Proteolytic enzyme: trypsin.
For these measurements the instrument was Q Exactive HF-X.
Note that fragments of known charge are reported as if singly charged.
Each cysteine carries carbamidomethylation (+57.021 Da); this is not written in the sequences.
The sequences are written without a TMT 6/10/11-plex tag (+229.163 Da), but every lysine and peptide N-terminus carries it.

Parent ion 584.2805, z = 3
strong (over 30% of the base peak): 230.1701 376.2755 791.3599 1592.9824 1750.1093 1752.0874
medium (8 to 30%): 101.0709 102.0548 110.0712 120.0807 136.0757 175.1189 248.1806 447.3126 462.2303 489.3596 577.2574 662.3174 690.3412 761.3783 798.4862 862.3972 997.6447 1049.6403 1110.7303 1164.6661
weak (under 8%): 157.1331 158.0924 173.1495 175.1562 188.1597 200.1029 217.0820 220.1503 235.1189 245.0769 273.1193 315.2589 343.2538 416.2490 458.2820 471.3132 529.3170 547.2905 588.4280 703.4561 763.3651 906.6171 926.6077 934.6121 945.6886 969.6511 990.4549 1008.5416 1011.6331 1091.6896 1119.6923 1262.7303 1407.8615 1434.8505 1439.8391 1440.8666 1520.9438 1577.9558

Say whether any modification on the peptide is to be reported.
No, none to report.

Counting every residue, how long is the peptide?
It has 13 residues.

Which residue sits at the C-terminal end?
Residue: arginine (R).

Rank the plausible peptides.
WMDEAQALDTADR (99%)

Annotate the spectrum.
tag ion = 230.1701, b4 = 791.3599, b3 = 662.3174, y1 = 175.1189, y4 = 462.2303, y5 = 577.2574, y7 = 761.3783, y6 = 690.3412, b5 = 862.3972, imm(Q) = 101.0709, imm(E) = 102.0548, b2 = 547.2905, b1 = 416.2490, a4 = 763.3651, y2-17 = 273.1193, y1-17 = 158.0924, b6 = 990.4549

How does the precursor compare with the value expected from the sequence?
With a calculated m/z of 584.2804, the error comes to +0.1 ppm.

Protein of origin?
N-alpha-acetyltransferase 15, NatA auxiliary subunit (NAA15, Q9BXJ9), residues 430 to 442.

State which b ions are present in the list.
b1, b2, b3, b4, b5 and b6.